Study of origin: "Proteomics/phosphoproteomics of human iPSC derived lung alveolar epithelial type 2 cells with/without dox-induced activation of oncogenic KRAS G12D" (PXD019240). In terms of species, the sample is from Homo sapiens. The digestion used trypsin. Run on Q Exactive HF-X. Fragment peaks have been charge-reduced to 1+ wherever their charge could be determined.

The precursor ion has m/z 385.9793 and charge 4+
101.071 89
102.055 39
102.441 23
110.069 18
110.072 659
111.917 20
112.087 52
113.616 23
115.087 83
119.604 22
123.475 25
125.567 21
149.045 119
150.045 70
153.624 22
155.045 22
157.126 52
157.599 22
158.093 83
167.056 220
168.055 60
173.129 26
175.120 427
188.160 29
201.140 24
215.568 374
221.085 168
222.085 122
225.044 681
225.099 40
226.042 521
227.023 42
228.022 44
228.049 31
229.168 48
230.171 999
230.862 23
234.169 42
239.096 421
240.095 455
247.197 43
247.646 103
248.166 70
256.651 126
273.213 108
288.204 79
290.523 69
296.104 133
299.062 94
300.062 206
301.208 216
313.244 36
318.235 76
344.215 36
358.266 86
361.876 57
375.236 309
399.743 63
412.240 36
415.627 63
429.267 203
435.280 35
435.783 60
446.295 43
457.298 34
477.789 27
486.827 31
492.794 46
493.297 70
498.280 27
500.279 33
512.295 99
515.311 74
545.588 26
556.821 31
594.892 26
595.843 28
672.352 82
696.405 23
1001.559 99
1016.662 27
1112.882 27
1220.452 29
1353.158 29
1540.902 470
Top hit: [TMT6plex]-AQQDK[TMT6plex]HSLR [high]
Chemical formula: C60[13C]8H115N19[15N]2O19 | Theoretical neutral mass: 1539.8887 Da | Precursor mass error: -0.4 ppm | Matched intensity: 44% | Cleavages seen: 8 of 8 | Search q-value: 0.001 | Observed mass: 1539.888 Da | Order not fixed by the main ion series: none
Identified fragments:
101.071 imm(Q)
110.072 imm(H)
112.087 imm(R-NH3)
158.093 y1-NH3
175.120 y1
230.171 cleaved tag
247.646 y4-H2O^2
256.651 y4^2
273.213 a1
288.204 y2
290.523 y5^3
301.208 b1
375.236 y3
412.240 b2-NH3
429.267 b2
435.280 y5^2
492.794 y6^2
512.295 y4
515.311 b5^2
556.821 y7^2
672.352 b4
1540.902 prec